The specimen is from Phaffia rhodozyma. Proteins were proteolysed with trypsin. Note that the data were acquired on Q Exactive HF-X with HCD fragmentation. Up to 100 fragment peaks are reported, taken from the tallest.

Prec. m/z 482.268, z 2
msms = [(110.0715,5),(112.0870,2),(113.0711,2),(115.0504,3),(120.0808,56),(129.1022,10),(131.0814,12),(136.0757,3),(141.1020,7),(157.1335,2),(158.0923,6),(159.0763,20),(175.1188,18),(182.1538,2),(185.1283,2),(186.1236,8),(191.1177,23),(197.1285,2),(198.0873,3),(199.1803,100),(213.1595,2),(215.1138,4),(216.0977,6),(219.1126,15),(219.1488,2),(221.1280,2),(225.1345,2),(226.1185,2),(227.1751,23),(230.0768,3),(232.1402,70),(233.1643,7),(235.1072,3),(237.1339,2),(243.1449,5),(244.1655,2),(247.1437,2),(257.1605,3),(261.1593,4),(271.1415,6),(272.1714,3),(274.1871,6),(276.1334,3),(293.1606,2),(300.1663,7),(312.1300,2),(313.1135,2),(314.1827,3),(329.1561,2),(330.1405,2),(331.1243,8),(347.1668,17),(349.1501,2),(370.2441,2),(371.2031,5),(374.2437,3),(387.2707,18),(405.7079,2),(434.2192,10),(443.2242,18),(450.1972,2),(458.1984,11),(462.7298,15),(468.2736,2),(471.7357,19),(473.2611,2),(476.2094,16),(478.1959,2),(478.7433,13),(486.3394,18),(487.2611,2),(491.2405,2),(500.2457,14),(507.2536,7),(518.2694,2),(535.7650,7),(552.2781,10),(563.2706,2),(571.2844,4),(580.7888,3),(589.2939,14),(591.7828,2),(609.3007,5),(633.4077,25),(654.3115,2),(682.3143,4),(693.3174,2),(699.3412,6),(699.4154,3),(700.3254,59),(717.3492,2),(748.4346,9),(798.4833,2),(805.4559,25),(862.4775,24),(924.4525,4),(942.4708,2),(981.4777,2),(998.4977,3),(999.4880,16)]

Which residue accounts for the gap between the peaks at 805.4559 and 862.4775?
A gap of 57.0216 fits glycine (G), residue mass 57.0215.

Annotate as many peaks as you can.
immonium R-NH3 = 112.09, immonium F = 120.08, a2 = 131.08, y1-NH3 = 158.09, b2 = 159.08, y1 = 175.12, b3-H2O = 198.09, b3 = 216.10, internal GGD = 230.08, y2-NH3 = 257.16, y2 = 274.19, b4-H2O = 313.11, b4 = 331.12, y3-NH3 = 370.24, y3 = 387.27, a5 = 450.20, precursor-H2O++ = 473.26, b5 = 478.20, y4 = 486.34, y5 = 633.41, y6 = 748.43, y7 = 805.46, y8 = 862.48

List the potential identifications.
TGGDFVLVR, probability 99%

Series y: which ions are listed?
y1, y2, y3, y4, y5, y6, y7 and y8.